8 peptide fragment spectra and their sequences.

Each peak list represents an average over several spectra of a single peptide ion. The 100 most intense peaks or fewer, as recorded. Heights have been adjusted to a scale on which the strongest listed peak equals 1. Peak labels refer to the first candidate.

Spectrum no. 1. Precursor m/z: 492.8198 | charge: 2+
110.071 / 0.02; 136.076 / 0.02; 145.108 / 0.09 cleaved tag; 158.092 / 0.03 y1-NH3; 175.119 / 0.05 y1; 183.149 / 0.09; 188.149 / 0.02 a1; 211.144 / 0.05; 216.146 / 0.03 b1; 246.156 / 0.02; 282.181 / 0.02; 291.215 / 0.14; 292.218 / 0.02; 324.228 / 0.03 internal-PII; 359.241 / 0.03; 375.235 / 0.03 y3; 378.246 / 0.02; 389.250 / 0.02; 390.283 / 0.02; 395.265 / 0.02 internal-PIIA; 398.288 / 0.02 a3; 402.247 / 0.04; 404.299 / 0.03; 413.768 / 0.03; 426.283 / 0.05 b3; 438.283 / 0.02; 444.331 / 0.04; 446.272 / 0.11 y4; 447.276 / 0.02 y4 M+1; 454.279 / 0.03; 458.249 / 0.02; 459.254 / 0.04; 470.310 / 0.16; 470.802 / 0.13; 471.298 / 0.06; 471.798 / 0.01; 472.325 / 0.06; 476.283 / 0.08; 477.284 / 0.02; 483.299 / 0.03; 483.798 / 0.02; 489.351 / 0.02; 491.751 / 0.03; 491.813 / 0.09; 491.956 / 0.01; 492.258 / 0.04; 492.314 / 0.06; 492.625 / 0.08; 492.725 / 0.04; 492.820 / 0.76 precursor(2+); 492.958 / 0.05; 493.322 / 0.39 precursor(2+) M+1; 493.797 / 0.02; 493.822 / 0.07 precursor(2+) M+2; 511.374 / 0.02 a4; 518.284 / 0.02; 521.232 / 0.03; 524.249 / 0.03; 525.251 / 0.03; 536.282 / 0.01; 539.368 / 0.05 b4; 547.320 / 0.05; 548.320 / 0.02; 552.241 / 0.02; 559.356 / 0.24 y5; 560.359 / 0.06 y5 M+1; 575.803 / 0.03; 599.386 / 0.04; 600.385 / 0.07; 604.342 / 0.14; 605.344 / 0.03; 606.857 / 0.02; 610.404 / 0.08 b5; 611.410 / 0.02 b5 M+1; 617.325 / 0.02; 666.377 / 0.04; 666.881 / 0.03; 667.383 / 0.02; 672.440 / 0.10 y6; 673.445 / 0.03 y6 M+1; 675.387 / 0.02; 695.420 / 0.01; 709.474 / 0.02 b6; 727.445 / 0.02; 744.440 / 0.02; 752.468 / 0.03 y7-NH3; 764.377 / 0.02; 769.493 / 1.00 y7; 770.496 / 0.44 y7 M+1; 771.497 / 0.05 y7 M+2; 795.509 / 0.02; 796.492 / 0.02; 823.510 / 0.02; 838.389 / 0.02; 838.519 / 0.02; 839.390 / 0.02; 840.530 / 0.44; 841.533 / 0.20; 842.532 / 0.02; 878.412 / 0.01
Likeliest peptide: [iTRAQ4plex]-APIIAVTR
Confidence in the match: confident, 99%
Share of listed intensity explained: 54%

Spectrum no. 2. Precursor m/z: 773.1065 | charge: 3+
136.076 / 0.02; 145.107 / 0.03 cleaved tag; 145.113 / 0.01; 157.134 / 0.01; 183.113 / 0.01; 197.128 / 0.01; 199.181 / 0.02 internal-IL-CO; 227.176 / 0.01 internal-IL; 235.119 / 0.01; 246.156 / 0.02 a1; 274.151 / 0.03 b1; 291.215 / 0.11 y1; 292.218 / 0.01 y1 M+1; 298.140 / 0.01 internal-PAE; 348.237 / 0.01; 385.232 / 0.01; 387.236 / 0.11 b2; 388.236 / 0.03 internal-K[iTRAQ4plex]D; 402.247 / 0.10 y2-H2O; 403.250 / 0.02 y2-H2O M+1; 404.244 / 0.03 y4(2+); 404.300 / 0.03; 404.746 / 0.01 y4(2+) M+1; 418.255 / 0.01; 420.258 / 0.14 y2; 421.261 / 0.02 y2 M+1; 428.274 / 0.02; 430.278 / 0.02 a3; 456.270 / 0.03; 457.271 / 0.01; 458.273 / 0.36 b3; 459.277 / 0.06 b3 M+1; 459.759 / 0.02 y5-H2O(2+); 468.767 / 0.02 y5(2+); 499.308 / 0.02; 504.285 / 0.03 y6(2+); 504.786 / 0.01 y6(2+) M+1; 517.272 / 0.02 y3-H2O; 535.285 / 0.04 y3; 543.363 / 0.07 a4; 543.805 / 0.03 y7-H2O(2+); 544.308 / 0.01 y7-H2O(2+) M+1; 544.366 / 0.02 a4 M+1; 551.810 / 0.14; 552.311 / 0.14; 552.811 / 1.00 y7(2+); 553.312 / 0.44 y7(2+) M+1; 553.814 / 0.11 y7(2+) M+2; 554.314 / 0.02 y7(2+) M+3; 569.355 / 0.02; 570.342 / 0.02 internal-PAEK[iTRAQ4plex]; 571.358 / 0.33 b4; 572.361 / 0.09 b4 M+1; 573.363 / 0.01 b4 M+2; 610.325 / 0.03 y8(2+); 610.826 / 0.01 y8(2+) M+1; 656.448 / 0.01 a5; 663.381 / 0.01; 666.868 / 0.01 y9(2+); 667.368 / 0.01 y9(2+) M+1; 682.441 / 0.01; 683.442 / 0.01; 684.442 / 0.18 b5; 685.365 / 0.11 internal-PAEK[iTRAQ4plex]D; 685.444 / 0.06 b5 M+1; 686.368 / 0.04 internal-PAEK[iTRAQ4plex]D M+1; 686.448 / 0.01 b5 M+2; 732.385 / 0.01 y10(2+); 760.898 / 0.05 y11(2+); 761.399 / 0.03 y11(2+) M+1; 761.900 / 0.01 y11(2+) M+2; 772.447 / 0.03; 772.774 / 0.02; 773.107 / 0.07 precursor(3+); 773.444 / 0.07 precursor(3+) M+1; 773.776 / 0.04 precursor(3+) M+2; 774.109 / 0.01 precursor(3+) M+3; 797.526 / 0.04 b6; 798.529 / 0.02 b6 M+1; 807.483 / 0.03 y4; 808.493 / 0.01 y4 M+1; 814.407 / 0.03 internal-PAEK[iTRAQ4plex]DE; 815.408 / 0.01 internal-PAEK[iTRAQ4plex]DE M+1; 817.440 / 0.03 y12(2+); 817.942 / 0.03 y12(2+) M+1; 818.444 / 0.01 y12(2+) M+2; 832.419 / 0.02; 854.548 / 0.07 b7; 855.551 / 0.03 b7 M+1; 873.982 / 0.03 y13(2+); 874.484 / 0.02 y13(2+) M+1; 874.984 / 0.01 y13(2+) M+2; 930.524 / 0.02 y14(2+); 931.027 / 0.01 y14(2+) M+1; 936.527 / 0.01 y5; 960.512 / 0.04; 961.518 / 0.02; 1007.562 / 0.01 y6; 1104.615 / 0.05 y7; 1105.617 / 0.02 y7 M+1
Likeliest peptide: [iTRAQ4plex]-ELAILLGMLDPAEK[iTRAQ4plex]DEK[iTRAQ4plex]
Confidence in the match: confident, 99%
Share of listed intensity explained: 87%

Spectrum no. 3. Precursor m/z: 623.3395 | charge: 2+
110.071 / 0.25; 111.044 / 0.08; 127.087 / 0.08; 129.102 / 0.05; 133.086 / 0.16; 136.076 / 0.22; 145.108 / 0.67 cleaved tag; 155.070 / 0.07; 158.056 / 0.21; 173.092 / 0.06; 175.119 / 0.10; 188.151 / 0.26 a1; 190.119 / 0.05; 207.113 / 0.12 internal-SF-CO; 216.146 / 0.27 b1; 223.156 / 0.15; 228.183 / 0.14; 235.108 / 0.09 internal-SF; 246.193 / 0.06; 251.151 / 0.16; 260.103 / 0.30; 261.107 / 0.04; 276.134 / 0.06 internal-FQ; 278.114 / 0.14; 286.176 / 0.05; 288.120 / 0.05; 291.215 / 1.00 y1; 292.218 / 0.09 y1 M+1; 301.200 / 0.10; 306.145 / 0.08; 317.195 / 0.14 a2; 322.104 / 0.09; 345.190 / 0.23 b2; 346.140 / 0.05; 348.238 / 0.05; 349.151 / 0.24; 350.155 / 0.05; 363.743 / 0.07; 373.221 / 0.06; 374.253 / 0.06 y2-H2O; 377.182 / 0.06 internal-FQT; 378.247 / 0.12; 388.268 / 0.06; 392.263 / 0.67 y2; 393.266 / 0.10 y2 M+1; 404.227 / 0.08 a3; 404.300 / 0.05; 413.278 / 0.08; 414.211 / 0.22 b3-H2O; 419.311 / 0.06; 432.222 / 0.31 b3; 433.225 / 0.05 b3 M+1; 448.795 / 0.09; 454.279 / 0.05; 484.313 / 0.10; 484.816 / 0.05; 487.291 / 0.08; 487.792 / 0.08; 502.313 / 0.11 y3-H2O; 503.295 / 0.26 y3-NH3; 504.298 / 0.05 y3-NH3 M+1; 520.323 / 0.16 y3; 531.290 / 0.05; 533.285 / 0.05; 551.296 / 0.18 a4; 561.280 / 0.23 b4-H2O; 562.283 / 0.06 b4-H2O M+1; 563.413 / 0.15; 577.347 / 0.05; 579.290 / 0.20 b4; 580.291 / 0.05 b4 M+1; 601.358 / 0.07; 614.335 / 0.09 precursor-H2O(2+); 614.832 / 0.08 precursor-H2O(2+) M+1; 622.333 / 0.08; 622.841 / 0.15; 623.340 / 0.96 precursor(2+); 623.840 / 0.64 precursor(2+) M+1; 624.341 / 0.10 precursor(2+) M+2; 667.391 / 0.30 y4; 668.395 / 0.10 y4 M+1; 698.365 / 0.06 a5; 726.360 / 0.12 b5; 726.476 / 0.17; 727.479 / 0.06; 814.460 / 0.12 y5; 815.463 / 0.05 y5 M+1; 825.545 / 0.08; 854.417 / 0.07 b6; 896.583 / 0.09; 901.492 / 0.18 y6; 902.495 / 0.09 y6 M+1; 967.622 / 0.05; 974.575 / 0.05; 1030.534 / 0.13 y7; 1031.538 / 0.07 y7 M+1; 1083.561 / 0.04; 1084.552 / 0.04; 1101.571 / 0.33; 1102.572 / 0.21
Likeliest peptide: [iTRAQ4plex]-AESFFQTK[iTRAQ4plex]
Confidence in the match: confident, 99%
Share of listed intensity explained: 61%

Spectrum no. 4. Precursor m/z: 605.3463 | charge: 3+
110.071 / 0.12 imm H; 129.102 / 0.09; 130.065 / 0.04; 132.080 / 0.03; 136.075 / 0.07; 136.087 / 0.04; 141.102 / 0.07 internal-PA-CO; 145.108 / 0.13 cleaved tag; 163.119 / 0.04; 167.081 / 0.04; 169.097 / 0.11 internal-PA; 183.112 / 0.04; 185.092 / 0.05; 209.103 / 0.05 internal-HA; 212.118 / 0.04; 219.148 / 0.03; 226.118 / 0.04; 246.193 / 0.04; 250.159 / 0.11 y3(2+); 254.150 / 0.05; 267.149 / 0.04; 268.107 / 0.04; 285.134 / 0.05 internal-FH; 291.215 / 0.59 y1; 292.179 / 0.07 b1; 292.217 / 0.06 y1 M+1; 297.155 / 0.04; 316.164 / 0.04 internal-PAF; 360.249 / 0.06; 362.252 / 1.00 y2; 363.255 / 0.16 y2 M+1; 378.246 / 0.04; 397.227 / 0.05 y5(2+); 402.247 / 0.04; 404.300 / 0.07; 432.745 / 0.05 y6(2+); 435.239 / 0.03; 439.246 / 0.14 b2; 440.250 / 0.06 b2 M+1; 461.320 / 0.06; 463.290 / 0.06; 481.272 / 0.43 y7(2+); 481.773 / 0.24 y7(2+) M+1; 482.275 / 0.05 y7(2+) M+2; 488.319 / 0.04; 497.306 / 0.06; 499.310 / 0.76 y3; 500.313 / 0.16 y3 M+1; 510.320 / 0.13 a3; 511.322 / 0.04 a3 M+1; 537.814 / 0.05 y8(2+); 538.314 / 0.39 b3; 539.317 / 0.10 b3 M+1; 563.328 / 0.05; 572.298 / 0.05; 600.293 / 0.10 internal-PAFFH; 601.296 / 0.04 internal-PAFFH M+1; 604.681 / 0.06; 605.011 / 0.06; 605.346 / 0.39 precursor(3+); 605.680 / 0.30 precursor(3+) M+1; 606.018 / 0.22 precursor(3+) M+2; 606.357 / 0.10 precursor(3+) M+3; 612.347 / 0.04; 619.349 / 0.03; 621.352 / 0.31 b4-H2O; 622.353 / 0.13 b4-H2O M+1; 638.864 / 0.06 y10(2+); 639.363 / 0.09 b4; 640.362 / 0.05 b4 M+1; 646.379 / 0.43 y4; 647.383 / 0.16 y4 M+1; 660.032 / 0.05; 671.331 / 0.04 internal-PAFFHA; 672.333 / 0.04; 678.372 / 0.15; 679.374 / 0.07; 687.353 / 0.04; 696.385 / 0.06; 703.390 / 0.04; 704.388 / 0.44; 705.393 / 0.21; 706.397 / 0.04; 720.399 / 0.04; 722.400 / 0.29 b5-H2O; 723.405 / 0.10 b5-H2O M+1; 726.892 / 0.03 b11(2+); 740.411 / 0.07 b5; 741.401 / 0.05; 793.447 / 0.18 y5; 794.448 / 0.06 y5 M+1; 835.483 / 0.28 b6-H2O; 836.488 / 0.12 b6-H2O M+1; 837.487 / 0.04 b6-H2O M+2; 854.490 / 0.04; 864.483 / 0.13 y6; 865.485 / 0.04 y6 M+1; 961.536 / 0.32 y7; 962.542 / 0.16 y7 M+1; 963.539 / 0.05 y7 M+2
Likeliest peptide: [iTRAQ4plex]-FFVTTLPAFFHAK[iTRAQ4plex]
Confidence in the match: confident, 99%
Share of listed intensity explained: 77%

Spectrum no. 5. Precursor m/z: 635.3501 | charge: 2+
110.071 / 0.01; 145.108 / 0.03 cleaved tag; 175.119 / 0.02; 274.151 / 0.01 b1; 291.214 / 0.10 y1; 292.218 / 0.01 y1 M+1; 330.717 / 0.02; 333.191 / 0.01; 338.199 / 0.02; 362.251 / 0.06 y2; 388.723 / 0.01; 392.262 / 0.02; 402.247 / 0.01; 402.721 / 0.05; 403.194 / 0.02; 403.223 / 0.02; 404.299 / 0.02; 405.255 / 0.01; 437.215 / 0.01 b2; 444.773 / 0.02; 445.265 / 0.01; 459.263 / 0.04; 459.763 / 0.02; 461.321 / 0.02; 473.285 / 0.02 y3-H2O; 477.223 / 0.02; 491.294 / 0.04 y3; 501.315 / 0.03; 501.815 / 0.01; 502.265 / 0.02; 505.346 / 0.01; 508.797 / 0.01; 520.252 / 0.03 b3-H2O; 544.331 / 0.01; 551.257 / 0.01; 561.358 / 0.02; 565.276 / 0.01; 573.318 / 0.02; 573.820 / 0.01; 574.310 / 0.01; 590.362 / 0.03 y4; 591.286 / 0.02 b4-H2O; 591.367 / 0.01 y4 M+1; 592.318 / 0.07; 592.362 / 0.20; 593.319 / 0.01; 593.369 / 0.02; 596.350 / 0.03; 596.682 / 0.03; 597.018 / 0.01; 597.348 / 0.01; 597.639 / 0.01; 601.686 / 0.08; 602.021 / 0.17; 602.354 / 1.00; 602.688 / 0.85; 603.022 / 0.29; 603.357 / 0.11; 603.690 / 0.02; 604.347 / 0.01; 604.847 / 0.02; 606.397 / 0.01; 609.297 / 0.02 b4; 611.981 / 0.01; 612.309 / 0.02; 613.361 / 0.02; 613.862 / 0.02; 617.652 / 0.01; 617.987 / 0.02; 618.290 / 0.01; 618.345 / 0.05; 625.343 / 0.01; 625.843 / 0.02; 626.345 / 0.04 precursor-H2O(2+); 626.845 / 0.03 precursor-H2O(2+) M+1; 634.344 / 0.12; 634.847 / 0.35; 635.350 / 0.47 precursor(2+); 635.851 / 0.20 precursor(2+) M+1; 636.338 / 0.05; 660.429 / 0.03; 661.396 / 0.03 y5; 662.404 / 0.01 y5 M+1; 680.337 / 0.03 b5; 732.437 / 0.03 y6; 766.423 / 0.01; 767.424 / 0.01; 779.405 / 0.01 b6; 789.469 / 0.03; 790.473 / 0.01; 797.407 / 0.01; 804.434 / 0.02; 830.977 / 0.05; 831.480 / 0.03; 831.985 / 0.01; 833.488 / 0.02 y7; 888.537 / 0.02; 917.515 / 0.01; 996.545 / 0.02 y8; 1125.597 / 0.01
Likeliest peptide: [iTRAQ4plex]-EYTAAVEAK[iTRAQ4plex]
Confidence in the match: fairly confident, 90%
Share of listed intensity explained: 22%

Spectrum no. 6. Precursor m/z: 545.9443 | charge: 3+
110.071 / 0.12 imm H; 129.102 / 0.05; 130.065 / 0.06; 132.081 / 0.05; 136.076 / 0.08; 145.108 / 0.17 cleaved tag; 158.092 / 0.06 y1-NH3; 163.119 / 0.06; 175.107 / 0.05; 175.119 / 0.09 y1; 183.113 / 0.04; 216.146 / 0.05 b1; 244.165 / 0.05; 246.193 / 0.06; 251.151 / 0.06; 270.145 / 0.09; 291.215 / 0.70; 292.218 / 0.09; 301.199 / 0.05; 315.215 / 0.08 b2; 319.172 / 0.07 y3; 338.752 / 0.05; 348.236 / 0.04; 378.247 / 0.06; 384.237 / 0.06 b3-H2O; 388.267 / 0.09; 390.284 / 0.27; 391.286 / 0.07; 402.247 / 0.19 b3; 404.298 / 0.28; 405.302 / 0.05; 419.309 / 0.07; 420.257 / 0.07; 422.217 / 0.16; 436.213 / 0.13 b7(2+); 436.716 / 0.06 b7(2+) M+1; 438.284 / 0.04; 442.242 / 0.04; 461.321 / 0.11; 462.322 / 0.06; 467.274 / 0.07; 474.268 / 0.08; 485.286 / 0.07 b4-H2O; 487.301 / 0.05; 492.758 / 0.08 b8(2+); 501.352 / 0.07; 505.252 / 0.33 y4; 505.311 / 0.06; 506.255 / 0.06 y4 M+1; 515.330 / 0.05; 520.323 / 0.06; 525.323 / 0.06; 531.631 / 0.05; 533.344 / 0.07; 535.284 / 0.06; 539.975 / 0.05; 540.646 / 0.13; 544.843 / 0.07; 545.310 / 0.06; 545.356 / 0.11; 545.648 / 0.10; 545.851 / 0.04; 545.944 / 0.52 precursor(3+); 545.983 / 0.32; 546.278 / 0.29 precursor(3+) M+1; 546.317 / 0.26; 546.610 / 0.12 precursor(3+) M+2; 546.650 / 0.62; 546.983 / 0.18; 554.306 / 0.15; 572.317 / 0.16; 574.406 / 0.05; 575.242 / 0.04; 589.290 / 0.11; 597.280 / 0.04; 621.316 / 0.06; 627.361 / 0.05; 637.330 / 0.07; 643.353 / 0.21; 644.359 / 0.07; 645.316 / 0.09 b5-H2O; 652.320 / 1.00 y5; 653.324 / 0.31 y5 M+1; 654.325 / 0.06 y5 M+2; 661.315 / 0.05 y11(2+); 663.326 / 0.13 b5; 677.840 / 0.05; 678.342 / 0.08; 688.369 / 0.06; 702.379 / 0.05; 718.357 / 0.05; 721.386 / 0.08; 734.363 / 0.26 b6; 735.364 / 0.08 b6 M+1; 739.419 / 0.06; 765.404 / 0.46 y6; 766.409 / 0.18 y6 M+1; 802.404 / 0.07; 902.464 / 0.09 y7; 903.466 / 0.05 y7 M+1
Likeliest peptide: [iTRAQ4plex]-AVSTC[Carbamidomethyl]AHLFWSGR
Confidence in the match: confident, 99%
Share of listed intensity explained: 43%

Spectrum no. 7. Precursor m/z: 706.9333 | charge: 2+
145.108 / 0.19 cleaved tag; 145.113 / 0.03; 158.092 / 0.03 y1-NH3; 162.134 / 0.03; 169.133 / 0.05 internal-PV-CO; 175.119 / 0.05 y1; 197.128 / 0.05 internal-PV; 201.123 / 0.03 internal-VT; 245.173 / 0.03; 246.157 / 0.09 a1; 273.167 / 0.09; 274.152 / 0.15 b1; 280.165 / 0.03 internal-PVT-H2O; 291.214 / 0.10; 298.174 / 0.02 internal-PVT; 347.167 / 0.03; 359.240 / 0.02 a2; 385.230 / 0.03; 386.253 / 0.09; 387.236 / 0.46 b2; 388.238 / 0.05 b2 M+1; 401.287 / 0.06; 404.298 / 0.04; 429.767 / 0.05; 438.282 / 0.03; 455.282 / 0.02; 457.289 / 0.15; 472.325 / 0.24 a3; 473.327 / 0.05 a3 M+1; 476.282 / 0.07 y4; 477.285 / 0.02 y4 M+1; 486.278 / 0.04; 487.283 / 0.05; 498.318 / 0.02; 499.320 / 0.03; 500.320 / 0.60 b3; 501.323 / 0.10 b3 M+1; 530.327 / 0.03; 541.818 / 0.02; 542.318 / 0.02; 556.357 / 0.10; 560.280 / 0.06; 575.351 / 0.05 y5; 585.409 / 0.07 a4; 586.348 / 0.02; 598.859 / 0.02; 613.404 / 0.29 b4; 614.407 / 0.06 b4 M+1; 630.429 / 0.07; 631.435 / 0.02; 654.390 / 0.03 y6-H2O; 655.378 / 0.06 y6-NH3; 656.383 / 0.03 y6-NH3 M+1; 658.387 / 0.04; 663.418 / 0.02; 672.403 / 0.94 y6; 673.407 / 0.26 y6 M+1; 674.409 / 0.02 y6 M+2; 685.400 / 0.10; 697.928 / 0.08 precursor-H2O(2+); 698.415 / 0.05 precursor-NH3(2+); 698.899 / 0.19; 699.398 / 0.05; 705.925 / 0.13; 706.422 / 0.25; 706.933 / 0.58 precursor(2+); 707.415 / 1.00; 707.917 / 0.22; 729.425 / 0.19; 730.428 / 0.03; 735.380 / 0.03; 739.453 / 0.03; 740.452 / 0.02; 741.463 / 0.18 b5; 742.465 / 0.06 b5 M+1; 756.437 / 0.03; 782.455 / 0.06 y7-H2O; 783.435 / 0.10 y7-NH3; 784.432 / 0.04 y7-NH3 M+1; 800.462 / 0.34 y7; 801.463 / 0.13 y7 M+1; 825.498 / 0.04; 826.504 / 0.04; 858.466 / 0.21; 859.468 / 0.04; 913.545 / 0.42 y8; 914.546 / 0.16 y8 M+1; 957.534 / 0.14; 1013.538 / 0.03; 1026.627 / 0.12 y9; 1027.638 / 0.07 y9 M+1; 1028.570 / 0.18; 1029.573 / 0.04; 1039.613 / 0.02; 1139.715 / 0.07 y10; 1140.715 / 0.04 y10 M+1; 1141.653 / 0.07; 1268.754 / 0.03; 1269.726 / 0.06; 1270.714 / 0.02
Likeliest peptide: [iTRAQ4plex]-ELLLQPVTISR
Confidence in the match: confident, 99%
Share of listed intensity explained: 59%

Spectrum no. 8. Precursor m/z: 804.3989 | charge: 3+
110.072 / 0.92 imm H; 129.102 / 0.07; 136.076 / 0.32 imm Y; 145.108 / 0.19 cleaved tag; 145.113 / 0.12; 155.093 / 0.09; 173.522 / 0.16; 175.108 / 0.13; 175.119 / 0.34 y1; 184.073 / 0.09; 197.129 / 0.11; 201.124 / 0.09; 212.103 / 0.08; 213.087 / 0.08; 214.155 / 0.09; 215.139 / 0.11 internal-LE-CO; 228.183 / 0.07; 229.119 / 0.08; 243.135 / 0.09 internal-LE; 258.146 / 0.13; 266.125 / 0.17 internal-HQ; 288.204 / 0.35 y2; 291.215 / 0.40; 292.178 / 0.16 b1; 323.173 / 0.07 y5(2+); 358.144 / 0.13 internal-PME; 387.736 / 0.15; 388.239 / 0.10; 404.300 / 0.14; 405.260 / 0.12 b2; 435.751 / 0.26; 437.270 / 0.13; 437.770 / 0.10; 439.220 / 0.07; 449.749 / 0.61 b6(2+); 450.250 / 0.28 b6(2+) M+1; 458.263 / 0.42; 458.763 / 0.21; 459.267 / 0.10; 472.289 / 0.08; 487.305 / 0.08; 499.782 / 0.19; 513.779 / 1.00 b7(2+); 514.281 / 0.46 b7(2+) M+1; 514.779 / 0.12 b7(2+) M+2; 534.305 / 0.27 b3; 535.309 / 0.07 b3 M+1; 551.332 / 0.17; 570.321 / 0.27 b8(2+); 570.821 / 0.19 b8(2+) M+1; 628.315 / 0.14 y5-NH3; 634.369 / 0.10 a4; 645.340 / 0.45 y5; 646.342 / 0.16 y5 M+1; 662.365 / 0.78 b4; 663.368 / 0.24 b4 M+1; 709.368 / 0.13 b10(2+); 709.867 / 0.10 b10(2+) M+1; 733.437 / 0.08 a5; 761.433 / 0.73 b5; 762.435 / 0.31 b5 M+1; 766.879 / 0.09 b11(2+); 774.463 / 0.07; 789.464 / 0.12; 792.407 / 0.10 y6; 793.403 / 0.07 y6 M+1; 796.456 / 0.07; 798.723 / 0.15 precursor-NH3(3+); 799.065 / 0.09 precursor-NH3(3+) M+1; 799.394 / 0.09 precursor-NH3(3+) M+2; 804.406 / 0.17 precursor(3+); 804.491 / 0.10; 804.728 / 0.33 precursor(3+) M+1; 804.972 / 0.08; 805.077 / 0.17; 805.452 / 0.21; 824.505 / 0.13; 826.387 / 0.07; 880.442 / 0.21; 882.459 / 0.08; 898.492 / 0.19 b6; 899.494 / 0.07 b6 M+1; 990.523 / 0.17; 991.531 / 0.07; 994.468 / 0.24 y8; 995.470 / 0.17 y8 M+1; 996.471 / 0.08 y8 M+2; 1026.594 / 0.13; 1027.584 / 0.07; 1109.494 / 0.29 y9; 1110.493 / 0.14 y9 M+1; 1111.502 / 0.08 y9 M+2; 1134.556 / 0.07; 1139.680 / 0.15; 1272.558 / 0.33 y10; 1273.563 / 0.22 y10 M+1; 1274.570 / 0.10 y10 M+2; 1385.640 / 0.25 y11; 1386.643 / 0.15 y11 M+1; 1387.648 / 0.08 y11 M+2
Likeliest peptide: [iTRAQ4plex]-FLEQVHQLYDDSFPMEIR
Confidence in the match: confident, 99%
Share of listed intensity explained: 68%

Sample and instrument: Source species: Plasmodium falciparum. Peptides were fragmented with HCD.